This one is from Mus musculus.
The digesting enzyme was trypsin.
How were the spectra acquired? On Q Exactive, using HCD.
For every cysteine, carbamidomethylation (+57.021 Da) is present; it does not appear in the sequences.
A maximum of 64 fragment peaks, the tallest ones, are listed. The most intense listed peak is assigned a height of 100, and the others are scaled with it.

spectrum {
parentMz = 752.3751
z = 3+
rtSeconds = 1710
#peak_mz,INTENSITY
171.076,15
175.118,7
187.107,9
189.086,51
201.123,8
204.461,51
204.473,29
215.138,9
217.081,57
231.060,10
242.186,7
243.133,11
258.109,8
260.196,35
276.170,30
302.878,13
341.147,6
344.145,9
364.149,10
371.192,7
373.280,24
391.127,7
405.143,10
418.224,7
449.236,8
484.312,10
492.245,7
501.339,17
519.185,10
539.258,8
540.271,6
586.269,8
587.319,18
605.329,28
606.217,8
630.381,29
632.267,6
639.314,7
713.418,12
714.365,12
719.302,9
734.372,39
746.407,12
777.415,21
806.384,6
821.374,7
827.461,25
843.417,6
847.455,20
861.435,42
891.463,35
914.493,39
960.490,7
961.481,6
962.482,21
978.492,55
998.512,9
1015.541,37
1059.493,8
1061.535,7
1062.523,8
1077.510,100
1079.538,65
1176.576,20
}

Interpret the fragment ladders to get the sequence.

The precursor at m/z 752.3751 with charge 3+ has a neutral mass of 2254.103 Da.

Reading from the C-terminal end, the y series starts at water plus a proton (19.018):
y2 260.196: +241.178 = maybe K + L/I; order not shown
y3 373.280: +113.084 = L/I
y4 501.339: +128.059 = Q
y5 630.381: +129.042 = E
y6 777.415: +147.034 = M(+15.99)
y7 891.463: +114.048 = N
y8 978.492: +87.029 = S
y9 1079.538: +101.046 = T
From the last y ion to the intact peptide (MH+): 1175.57 = residues not identified by this step

Reading from the N-terminal end, the b series starts at a proton (1.007):
b2 217.081: +216.074 = maybe D + T, or E + S; order not shown
b3 364.149: +147.068 = F
b4 492.245: +128.096 = K
b5 605.329: +113.084 = L/I
b6 734.372: +129.043 = E
b7 847.455: +113.083 = L/I
b8 962.482: +115.027 = D
b9 1077.510: +115.028 = D
b10 1176.576: +99.066 = V

Reading, N- to C-terminus: {216.074}FKLELDDVTSNM(+15.99)EQL{241.178} (unresolved stretches are given as masses). I and L are not distinguished.

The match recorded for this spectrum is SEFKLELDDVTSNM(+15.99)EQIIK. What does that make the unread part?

216.074 Da is SE, whose residues add up to 216.075.
241.178 Da is IK, whose residues add up to 241.179.
Calculated mass 2254.104 Da; observed 2254.103 Da.

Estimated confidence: 0.99
Explained peaks:
  1077.510 b_9
  1079.538 y_9
  217.081 b_2
  978.492 y_8
  189.086 a_2
  914.493 y_8-CH4SO
  734.372 b_6
  1015.541 y_9-CH4SO
  891.463 y_7
  260.196 y_2
  276.170 int(FK)
  630.381 y_5
  605.329 b_5
  827.461 y_7-CH4SO
  373.280 y_3
  777.415 y_6
  962.482 b_8
  1176.576 b_10
  847.455 b_7
  587.319 b_5-H2O
  501.339 y_4
  713.418 y_6-CH4SO
  243.133 int(LE)
  364.149 b_3
  405.143 int(M(+15.99)EQ)
  519.185 int(NM(+15.99)EQ)
  484.312 y_4-NH3
  231.060 int(DD)
  344.145 int(LDD)
  215.138 int(LE-CO)
  201.123 int(VT)
  258.109 int(EQ)
  1059.493 b_9-H2O
  539.258 b_9²⁺
  242.186 y_2-H2O
  1061.535 y_9-H2O
  639.314 b_11²⁺
  391.127 int(NM(+15.99)E)
  371.192 int(EQI)
  492.245 b_4
  540.271 y_9²⁺